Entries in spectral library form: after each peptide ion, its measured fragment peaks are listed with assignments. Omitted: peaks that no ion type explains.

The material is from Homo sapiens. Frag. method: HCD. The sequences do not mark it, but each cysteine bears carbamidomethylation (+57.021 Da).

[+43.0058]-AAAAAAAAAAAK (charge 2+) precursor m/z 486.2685
84.081	67	imm(K-NH3)
87.056	19	a1
115.051	51	b1
129.102	78	y1-H2O
130.086	74	y1-NH3
147.113	100	y1
158.092	11	a2
186.087	94	b2
214.119	31	AAA internal
257.124	67	b3
285.155	21	AAAA internal
289.187	15	y3
328.162	22	b4
360.224	14	y4
502.298	13	y6
573.334	25	y7
644.372	22	y8
715.406	18	y9
How sure: 0.99